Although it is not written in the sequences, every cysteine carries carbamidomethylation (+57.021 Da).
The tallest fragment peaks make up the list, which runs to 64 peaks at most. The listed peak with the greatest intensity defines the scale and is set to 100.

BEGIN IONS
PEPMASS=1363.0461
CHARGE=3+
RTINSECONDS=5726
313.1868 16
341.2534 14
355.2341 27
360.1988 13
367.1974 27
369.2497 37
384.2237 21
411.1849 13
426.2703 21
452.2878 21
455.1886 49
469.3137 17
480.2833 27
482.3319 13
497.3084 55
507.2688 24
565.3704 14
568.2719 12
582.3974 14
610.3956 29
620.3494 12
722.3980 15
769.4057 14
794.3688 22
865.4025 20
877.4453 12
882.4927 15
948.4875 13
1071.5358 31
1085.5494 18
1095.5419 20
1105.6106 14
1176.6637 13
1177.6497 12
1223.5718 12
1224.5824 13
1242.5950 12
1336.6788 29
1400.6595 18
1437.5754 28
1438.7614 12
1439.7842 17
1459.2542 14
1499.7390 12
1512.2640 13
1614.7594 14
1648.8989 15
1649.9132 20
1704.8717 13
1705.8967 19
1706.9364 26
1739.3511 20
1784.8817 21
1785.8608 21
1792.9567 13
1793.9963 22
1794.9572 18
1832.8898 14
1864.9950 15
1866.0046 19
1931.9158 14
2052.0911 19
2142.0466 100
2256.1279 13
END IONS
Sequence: LQLAALPNQDPLEASTGLIPLFGIDVWEHAYYLQYK
Match probability: 90%
Alternative assignments: none close
Modifications: none
Chemical formula: C193H288N44O54
Monoisotopic mass: 4086.1143 Da
Bond coverage: 14 of 35
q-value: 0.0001
From protein: Superoxide dismutase [Mn], mitochondrial (Sod2, Q00637)
Species: Drosophila melanogaster
Observed mass: 4086.116 Da
Order not fixed by the main ion series: L1-L3, P7-D10, P11-I19, P20-L21, G23-I24, W27-E28, Y31-K36
Identified fragments: 2142.0466 y17 | 497.3084 b5 | 455.1886 internal PNQD | 369.2497 internal LAAL | 1071.5358 y17^2+ | 610.3956 b6 | 480.2833 b5-17 | 355.2341 b3 | 384.2237 internal QLAA | 426.2703 b4 | 1784.8817 y14 | 1739.3511 y30^2+ | 1400.6595 y10 | 1085.5494 y8 | 469.3137 a5 | 313.1868 internal QLA | 1614.7594 y12 | 582.3974 a6 | 1931.9158 y15 | 1512.2640 y26^2+ | 948.4875 y7 | 1499.7390 y11 | 877.4453 y6

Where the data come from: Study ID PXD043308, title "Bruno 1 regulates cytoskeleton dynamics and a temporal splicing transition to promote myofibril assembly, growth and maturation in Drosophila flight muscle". Taxonomy: Drosophila melanogaster. Digestion of the proteins employed trypsin. These are HCD spectra acquired on Q Exactive HF.